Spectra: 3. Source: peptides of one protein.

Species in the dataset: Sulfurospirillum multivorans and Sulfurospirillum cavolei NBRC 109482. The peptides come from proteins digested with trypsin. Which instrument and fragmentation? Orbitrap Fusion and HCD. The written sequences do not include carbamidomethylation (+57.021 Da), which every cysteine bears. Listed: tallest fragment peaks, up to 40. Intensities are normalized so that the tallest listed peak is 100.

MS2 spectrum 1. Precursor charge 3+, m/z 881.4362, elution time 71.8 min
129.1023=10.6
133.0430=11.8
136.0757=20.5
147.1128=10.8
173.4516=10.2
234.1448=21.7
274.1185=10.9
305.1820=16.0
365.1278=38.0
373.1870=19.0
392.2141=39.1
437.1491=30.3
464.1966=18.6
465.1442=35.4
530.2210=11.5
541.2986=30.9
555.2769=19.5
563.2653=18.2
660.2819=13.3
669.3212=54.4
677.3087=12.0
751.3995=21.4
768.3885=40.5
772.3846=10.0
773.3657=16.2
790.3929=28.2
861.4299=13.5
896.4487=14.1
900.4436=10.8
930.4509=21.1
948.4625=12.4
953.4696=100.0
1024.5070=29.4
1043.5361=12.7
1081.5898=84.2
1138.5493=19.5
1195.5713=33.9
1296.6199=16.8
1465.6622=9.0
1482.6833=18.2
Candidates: {"FGCVVNIASIVGETGNAGQVNYSASK": 0.99}
Fragment ions:
m/z 953.4696: y9
m/z 669.3212: y6
m/z 768.3885: y7
m/z 392.2141: y4
m/z 365.1278: b3
m/z 1195.5713: y12
m/z 1024.5070: y10
m/z 790.3929: b7
m/z 234.1448: y2
m/z 930.4509: b9-H2O
m/z 136.0757: immonium Y
m/z 1138.5493: y11
m/z 555.2769: y5
m/z 464.1966: b4
m/z 563.2653: b5
m/z 1482.6833: y15
m/z 1296.6199: y13
m/z 773.3657: b7-NH3
m/z 305.1820: y3
m/z 896.4487: y8
m/z 861.4299: b8
m/z 660.2819: b6-NH3
m/z 1043.5361: b10-H2O
m/z 948.4625: b9
m/z 677.3087: b6
m/z 133.0430: immonium C(cam)
m/z 147.1128: y1
m/z 129.1023: y1-H2O
m/z 772.3846: b7-H2O
m/z 1465.6622: y15-NH3

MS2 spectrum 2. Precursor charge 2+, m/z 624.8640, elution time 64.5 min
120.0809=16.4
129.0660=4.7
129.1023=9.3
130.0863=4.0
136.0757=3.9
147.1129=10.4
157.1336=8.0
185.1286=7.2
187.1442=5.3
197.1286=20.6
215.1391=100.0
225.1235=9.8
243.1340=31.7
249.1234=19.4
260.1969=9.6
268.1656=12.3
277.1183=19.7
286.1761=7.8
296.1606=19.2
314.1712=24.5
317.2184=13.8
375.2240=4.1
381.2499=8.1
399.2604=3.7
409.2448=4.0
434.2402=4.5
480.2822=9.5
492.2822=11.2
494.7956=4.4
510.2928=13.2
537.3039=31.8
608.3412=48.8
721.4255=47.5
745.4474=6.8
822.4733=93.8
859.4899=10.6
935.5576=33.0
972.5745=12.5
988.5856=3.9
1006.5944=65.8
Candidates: {"EIALTLAGYGLK": 0.99}
Fragment ions:
m/z 215.1391: a2
m/z 822.4733: y8
m/z 1006.5944: y10
m/z 608.3412: y6
m/z 721.4255: y7
m/z 935.5576: y9
m/z 537.3039: y5
m/z 243.1340: b2
m/z 314.1712: b3
m/z 296.1606: b3-H2O
m/z 317.2184: y3
m/z 510.2928: b5-H2O
m/z 147.1129: y1
m/z 225.1235: b2-H2O
m/z 260.1969: y2
m/z 480.2822: y4
m/z 129.1023: y1-H2O
m/z 157.1336: IA-CO internal
m/z 286.1761: a3
m/z 185.1286: IA internal
m/z 129.0660: AG internal
m/z 494.7956: y10-H2O++
m/z 130.0863: y1-NH3
m/z 409.2448: b4-H2O
m/z 136.0757: immonium Y
m/z 988.5856: y10-H2O
m/z 399.2604: IALT internal
Probable second peptide in the scan: FELNGSLIDIK (2+), giving b2 277.1183, y3 375.2240, y7 745.4474, y8 859.4899, y9 972.5745

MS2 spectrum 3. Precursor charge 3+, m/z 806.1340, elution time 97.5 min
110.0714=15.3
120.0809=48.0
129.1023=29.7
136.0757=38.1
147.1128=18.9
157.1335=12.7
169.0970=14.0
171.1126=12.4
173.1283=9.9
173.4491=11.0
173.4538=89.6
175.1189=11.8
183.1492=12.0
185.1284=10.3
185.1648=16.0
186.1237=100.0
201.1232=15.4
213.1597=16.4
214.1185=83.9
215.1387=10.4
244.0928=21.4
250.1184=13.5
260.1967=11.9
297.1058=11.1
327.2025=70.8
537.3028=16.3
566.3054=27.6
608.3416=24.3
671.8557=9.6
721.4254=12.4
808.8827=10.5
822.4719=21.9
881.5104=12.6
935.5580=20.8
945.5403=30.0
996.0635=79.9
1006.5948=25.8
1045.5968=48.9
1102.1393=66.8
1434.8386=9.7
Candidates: {"NVLVTGAASGIGKEIALTLAGYGLK": 0.99}
Fragment ions:
m/z 186.1237: a2
m/z 214.1185: b2
m/z 996.0635: y21++
m/z 327.2025: b3
m/z 1102.1393: y23++
m/z 1045.5968: y22++
m/z 136.0757: immonium Y
m/z 945.5403: y20++
m/z 129.1023: y1-H2O
m/z 1006.5948: y10
m/z 608.3416: y6
m/z 822.4719: y8
m/z 935.5580: y9
m/z 147.1128: y1
m/z 213.1597: VL internal
m/z 537.3028: y5
m/z 185.1648: VL-CO internal
m/z 201.1232: VT internal
m/z 157.1335: IA-CO internal
m/z 881.5104: y18++
m/z 171.1126: GI internal
m/z 721.4254: y7
m/z 260.1967: y2
m/z 215.1387: LT internal
m/z 185.1284: IA internal
m/z 173.1283: VT-CO internal

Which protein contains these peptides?
3-oxoacyl-[acyl-carrier-protein] reductase (SMUL_2528, A0AA86DYY8, Sulfurospirillum multivorans).

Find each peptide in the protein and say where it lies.
NVLVTGAASGIGKEIALTLAGYGLK (7-31), EIALTLAGYGLK (20-31), FGCVVNIASIVGETGNAGQVNYSASK (134-159).

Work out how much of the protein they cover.
Together they cover 51 out of 247 residues (21%).